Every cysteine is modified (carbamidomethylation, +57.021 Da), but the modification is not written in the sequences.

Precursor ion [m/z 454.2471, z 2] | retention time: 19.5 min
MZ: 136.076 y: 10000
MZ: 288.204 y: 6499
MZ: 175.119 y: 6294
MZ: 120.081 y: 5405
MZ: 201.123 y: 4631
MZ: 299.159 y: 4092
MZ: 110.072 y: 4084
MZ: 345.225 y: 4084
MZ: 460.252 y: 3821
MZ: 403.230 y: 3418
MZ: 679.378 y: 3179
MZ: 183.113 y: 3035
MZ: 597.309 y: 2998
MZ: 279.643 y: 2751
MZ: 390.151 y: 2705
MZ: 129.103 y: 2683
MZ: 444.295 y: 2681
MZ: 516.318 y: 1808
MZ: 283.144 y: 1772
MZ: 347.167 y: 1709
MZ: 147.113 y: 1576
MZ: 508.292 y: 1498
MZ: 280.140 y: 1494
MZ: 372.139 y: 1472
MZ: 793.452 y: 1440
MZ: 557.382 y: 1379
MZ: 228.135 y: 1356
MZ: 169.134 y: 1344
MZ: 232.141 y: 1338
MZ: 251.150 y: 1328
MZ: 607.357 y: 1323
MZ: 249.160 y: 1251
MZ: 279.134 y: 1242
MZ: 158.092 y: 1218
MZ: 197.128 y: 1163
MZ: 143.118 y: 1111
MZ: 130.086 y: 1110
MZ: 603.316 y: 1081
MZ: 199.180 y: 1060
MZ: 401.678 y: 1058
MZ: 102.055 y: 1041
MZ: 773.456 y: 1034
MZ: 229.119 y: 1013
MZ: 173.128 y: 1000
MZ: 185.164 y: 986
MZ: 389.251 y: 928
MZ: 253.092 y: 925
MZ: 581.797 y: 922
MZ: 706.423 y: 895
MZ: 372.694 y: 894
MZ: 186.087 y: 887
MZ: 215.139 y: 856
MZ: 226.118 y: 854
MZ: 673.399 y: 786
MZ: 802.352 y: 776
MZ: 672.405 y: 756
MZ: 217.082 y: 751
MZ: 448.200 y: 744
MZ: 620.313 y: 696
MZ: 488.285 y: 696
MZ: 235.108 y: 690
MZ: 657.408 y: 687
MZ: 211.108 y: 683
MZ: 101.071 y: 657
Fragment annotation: imm(Y) (136.076) | y2 (288.204) | y1 (175.119) | a2 (201.123) | y3 (403.230) | y5 (679.378) | y4 (516.318) | y1-NH3 (158.092) | a1 (102.055) | b2 (229.119) | b2-H2O (211.108)
First choice: EVYLDIR
Probability correct: 99%
PTMs: none
Formula: C41H66N10O13
Calculated mass: 906.4811 Da
Cleavages seen: 5 of 6
Species: Vibrio cholerae

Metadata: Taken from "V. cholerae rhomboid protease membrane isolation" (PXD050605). The material is from Vibrio cholerae O1 biovar El Tor str. N16961. Experimental condition: strain: N16961; material: membrane fraction; fraction: gel band 10. The protein sample was treated with trypsin for digestion. The instrument in this experiment was Orbitrap Fusion Lumos.